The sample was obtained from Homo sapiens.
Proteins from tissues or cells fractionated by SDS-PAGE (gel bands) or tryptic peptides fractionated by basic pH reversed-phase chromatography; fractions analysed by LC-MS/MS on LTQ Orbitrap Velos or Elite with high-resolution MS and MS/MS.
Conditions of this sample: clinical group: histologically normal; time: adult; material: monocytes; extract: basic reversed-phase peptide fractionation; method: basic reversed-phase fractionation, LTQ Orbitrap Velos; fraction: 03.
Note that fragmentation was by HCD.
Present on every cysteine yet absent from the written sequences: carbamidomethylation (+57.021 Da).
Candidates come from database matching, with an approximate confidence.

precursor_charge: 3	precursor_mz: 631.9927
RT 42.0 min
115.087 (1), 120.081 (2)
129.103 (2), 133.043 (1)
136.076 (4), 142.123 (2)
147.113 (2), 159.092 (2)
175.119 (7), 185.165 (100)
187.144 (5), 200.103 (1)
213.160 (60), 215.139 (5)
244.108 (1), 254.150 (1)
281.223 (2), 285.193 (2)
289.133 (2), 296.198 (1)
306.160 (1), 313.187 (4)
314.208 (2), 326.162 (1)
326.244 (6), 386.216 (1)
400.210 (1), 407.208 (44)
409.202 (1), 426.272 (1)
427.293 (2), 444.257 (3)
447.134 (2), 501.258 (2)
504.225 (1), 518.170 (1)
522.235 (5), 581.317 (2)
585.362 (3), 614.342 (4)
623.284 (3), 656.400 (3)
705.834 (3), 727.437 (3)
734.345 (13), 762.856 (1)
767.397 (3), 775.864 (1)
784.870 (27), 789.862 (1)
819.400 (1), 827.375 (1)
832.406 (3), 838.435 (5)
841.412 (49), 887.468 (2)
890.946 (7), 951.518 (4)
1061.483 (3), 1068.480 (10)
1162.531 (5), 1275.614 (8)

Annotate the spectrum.
120.081: immonium F, 159.092: immonium W, 175.119: y1, 185.165: a2, 187.144: int. LT-CO, 213.160: b2, 215.139: int. LT, 244.108: int. GW, 289.133: y2-NH3, 296.198: int. VLT-H2O, 306.160: y2, 314.208: int. VLT, 326.244: b3, 400.210: int. GWR, 407.208: y3, 427.293: b4, 501.258: int. TGWR, 504.225: y4-H2O, 522.235: y4, 623.284: y5, 705.834: y12++, 734.345: y13++, 775.864: y14-H2O++, 784.870: y14++, 827.375: y7, 832.406: y15-H2O++, 841.412: y15++, 890.946: y16++, 1068.480: y10

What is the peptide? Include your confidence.
IVLTGWRPGSGFTN(+0.98)TMR
Reliability: 99%

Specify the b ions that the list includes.
b2, b3 and b4.

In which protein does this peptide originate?
Pyruvate kinase PKM (PKM, P14618), residues 510 to 526.

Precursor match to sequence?
Compared with the calculated m/z (631.9928), the error amounts to -0.2 ppm.